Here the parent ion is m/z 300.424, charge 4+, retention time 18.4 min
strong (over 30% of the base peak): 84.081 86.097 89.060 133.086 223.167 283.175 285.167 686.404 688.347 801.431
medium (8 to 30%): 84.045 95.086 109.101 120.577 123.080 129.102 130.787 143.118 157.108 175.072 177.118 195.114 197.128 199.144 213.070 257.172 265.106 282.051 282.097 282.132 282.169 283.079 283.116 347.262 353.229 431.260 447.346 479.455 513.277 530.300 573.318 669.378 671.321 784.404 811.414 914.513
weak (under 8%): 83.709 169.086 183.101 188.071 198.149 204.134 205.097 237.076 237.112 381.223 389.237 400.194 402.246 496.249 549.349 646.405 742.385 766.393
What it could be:
  RQIDRQNRL (very strong, 99%)
Modified residues: none
Chemical formula: C48H87N21O15
Share of listed intensity explained: 34%
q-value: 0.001
From protein: Fibronectin type III domain-containing protein 3B (FNDC3B, Q53EP0)
Protein positions: 198-206
Organism: Homo sapiens
Stretches of unproven order: R1-Q2, N7-L9
Assigned peaks: 402.246: y3 | 530.300: y4 | 686.404: y5 | 801.431: y6 | 914.513: y7 | 285.167: b2 | 513.277: b4 | 669.378: b5 | 784.404: y6-NH3 | 381.223: b3-NH3 | 496.249: b4-NH3 | 257.172: a2 | 400.194: internal DRQ | 84.045: Q-NH3 immonium | 86.097: L/I immonium

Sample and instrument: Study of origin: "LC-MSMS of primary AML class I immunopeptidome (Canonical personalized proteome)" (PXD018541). Taxonomy: Homo sapiens. Experimental condition: material: leukemic blasts; clinical group: acute myeloid leukemia; extract: MHC class I peptides. Keep in mind that nobody digested this sample with a protease before measuring it. Instrument = Q Exactive HF.